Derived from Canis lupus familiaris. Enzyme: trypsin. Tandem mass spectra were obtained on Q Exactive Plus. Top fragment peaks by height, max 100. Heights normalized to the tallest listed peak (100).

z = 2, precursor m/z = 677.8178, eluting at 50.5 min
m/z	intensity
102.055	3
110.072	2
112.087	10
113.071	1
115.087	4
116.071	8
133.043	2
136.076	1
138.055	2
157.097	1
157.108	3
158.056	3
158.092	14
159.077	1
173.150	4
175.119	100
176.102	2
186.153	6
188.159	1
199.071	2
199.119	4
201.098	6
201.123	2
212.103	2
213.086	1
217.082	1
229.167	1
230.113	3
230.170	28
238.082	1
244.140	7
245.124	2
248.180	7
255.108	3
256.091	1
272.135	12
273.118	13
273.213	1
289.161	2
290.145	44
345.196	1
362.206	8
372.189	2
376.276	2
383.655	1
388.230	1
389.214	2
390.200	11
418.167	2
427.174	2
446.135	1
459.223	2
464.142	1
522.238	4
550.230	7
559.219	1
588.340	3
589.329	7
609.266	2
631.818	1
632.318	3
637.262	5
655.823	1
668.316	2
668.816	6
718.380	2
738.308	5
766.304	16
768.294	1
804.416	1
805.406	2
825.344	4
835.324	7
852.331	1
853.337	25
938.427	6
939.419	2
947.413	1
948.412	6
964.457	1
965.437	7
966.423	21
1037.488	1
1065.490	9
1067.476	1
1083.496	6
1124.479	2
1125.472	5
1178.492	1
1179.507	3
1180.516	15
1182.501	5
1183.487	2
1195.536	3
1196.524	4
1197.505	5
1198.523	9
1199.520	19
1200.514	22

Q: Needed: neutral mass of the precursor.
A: Neutral mass = 2 × (m/z − 1.00728) = 1353.621 Da.

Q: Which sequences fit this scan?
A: (tmt)-C(cam)C(cam)SESLVN(deam)R
ID confidence: firm, 99%

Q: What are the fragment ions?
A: imm E (102.055) | imm R-NH3 (112.087) | imm C(cam) (133.043) | y1-H2O (157.108) | y1-NH3 (158.092) | y1 (175.119) | int SE-H2O (199.071) | int SL (201.123) | int SE (217.082) | cleaved tag (230.170) | y2-H2O (272.135) | y2-NH3 (273.118) | y2 (290.145) | a1 (362.206) | y3-NH3 (372.189) | y3 (389.214) | b1 (390.200) | int C(cam)SES (464.142) | a2 (522.238) | b2 (550.230) | y5 (589.329) | a3 (609.266) | b3 (637.262) | precursor-H2O++ (668.816) | a4 (738.308) | b4 (766.304) | y7 (805.406) | a5 (825.344) | b5-H2O (835.324) | b5 (853.337) | a6 (938.427) | b6-H2O (948.412) | y8 (965.437) | b6 (966.423) | a7 (1037.488) | b7 (1065.490) | b8 (1180.516)

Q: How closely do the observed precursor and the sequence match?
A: That is an error of -0.7 ppm, since the calculated m/z is 677.8183.

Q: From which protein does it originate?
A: Albumin (ALB, P49822), residues 500 to 508.

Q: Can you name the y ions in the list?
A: y1, y2, y3, y5, y7 and y8.

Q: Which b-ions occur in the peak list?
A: b1, b2, b3, b4, b5, b6, b7 and b8.